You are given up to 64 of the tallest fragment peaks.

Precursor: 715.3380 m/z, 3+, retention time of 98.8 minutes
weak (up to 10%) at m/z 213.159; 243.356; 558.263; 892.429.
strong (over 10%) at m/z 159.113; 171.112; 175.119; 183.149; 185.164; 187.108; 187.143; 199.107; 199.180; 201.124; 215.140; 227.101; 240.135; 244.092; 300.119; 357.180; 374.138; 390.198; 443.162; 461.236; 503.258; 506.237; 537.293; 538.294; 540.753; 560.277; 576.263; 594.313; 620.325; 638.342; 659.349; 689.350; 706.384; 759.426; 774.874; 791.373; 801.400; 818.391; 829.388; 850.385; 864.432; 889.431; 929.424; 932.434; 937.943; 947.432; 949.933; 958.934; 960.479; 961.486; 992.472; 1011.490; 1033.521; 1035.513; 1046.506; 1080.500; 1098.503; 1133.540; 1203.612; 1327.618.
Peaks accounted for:
159.11 → int(SV-CO)
171.11 → int(TP-CO)
187.11 → int(SV)
199.11 → int(TP)
227.10 → int(PE)
244.09 → int(NE)
374.14 → int(PEM[+15.9949])
390.20 → y3
461.24 → y4
506.24 → b8^2
537.29 → b4
540.75 → b9-H2O^2
558.26 → y10-H2O^2
576.26 → y5
620.33 → b5-H2O
638.34 → b5
689.35 → y6
818.39 → y7
864.43 → b7
929.42 → y8-H2O
947.43 → y8
1046.51 → y9
1080.50 → b9-H2O
1098.50 → b9
1133.54 → y10
Likeliest peptide: RPPWTPEM[+15.9949]SVEELDANEK
Estimated confidence: confident
Molecular formula: C92H142N24O33S
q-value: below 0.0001
Observed mass: 2142.992 Da
Order not fixed by the main ion series: R1-W4, P6-E7, N16-K18

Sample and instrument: The sample derives from Arabidopsis thaliana. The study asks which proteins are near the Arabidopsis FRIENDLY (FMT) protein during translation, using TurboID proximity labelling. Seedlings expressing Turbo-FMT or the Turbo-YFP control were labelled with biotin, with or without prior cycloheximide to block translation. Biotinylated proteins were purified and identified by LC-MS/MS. The sample: material: seedlings; time: 8 days growth, 6 h biotin labelling; medium: liquid medium; extract: streptavidin-purified biotinylated proteins, on-bead trypsin digest. The peptides come from proteins digested with trypsin. Instrument used: Q Exactive Plus.